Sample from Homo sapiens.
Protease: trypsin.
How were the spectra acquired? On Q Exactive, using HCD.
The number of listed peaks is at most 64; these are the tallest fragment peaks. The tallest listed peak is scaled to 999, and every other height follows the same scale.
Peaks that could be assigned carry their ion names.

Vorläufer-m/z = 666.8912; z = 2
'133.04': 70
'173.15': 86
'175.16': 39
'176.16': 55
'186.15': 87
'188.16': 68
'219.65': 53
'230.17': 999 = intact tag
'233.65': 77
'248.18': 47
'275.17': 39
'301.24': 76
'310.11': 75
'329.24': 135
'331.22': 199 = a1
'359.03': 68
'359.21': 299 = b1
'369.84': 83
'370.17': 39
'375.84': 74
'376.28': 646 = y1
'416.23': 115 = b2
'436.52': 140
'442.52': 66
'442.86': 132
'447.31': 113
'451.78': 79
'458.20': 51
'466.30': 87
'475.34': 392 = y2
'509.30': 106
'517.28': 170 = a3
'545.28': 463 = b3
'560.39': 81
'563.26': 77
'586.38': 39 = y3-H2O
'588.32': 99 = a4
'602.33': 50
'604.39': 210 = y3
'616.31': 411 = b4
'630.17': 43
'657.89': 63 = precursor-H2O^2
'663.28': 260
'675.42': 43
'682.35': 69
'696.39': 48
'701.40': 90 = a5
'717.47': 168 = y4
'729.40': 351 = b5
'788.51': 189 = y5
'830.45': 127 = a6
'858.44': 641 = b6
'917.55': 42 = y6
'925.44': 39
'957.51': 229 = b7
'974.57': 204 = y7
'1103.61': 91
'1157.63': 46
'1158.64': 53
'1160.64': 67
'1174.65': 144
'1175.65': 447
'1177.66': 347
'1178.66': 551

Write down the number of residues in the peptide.
It contains 8 residues.

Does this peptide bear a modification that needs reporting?
Yes, this peptide carries a TMT 6/10/11-plex tag on the N-terminus and a TMT 6/10/11-plex tag on K8.

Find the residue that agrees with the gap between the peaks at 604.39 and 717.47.
A difference of 113.08 is observed; it matches leucine or isoleucine (L/I), residue mass 113.08.

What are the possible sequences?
{"[+229.1629]-EGEALEVK[+229.1629]": "firm, 99%"}

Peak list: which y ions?
y1, y2, y3, y4, y5, y6 and y7.

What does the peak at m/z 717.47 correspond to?
The m/z 717.47 peak is y4, meaning the last 4 residues (LEVK), charge 1+.

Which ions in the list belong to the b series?
b1, b2, b3, b4, b5, b6 and b7.